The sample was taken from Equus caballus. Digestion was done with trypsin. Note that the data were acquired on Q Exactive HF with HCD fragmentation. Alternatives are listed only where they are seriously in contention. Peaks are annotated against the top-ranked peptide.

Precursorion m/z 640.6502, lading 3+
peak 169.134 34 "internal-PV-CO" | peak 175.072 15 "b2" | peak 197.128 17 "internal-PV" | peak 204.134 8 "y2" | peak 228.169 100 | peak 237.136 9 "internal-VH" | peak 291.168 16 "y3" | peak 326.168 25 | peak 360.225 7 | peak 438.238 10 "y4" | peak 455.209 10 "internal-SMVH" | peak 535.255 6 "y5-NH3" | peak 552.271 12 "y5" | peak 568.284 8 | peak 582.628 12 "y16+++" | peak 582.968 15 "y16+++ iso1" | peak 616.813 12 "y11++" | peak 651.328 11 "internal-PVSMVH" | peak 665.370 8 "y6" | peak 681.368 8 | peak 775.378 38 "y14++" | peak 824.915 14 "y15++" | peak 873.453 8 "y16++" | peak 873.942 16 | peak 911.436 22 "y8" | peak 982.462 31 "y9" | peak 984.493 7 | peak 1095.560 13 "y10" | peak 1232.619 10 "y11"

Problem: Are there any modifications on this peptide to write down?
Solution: No, there is none to report.

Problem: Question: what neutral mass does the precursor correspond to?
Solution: Applying (m/z − 1.00728) × 3 yields 1918.929 Da.

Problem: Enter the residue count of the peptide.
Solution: It contains 18 residues.

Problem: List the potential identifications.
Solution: SSPVSMVHLADMLNFSGK
Confidence in the match: 99%